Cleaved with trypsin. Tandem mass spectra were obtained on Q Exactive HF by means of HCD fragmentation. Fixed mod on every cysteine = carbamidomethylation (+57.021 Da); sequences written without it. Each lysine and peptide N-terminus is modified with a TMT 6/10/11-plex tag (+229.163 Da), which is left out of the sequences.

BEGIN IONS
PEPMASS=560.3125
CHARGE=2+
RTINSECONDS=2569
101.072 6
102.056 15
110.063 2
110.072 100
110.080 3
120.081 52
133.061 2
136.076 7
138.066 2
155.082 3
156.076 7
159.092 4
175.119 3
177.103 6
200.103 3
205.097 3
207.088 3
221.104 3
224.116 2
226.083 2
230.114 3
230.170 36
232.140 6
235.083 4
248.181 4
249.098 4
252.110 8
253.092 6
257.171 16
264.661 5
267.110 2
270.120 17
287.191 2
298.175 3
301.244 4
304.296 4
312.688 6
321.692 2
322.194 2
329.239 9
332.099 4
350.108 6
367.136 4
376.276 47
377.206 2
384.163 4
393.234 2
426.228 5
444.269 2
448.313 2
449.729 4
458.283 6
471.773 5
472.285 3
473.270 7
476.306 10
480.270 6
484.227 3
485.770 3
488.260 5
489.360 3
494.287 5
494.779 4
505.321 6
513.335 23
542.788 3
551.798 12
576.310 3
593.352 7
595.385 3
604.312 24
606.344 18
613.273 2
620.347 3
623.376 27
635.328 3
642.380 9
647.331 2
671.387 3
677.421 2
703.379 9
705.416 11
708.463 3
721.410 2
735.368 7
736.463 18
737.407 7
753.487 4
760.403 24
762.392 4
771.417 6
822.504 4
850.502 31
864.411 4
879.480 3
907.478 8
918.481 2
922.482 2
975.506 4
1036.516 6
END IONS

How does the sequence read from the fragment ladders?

Precursor m/z 560.3125, charge 2+, neutral mass 1118.610 Da.

Take water plus a proton (19.018) as the start and read the y series from the C-terminus:
y1 133.061: +114.043 = N
y2 270.120: +137.059 = H
y3 384.163: +114.043 = N
MH+ minus the last y ion: 735.45 = a gap (residues unknown)

We read the b series from the N-terminus, starting from a proton (1.007):
b1 329.239: +328.232 = V with the terminal +229.16
b2 476.306: +147.067 = F
b3 623.376: +147.070 = F
b4 736.463: +113.087 = L/I
b5 850.502: +114.039 = N
Whole peptide (MH+, less water) minus the last b ion: 251.11 = a mass that would fit H + N

It matches VFFINHN, which is 1118.608 Da by calculation. The ladders do not distinguish L from I.

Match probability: 0.95
What each peak is: [(110.072, "imm. H"), (120.081, "imm. F"), (133.061, "y1"), (230.170, "cleaved tag"), (252.110, "y2-H2O"), (253.092, "y2-NH3"), (270.120, "y2"), (301.244, "a1"), (329.239, "b1"), (367.136, "y3-NH3"), (384.163, "y3"), (448.313, "a2"), (476.306, "b2"), (485.770, "b6-NH3++"), (494.287, "b6++"), (551.798, "p-NH3++"), (595.385, "a3"), (623.376, "b3"), (708.463, "a4"), (736.463, "b4"), (822.504, "a5"), (850.502, "b5")]